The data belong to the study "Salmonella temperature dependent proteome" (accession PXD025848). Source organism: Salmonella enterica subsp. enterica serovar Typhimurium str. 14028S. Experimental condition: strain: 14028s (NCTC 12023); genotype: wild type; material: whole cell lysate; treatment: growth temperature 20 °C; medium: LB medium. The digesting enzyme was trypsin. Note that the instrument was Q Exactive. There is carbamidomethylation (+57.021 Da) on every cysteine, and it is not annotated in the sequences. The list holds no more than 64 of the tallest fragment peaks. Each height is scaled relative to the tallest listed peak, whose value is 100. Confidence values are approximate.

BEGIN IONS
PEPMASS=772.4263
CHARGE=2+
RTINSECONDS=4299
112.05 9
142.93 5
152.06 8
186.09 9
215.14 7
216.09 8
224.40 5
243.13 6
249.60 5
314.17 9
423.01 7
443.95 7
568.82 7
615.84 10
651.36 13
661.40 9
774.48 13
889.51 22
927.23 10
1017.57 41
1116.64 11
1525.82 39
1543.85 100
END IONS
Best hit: ELANVQDLTVRGTK
Assignment confidence: near certain, 99%
Could also be: none in contention
PTMs: none
Molecular formula: C65H114N20O23
Calculated mass: 1542.8366 Da
Matched intensity: 67%
Backbone bonds with an ion: 7 of 13
Order not fixed by the main ion series: E1-L2, T9-K14
Assignments:
1543.85  prec
1017.57  y9
889.51  y8
651.36  y12++
774.48  y7
1116.64  y10
615.84  y11++
314.17  b3
661.40  y6
215.14  a2
243.13  b2